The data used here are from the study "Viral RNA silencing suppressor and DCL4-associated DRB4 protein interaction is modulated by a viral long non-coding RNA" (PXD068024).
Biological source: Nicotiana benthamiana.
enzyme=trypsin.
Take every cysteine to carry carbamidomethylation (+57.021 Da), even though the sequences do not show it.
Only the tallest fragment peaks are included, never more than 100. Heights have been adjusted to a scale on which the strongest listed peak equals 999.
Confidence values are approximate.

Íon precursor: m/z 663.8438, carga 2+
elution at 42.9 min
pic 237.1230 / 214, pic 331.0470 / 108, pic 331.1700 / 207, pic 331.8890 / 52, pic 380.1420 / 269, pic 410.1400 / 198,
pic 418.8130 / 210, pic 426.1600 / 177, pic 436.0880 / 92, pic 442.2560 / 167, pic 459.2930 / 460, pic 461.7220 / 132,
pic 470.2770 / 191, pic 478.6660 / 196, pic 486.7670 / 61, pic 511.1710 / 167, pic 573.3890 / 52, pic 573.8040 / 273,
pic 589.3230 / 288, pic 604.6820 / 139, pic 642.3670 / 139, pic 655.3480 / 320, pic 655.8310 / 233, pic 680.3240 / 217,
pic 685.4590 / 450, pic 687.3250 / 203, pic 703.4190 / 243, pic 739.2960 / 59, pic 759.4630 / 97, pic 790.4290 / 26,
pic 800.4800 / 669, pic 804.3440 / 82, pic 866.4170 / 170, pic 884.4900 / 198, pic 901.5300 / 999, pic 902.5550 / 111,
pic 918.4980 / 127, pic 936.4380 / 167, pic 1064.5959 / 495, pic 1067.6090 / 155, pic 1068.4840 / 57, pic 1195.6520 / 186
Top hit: MMYTDIIQALK - 99%
Molecular formula: C59H99N13O17S2 | Theoretical neutral mass: 1325.6723 Da | Mass error: +0.5 ppm | Intensity explained: 44% | Cleavages seen: 6 of 10 | Measured neutral mass: 1325.673 Da | Order not shown by the fragments: Q8-K11
Fragment assignments: [(459.29, "y4"), (685.46, "y6"), (800.48, "y7"), (901.53, "y8"), (1064.60, "y9"), (1195.65, "y10"), (426.16, "b3"), (589.32, "y10-H2O++"), (380.14, "YTD internal")]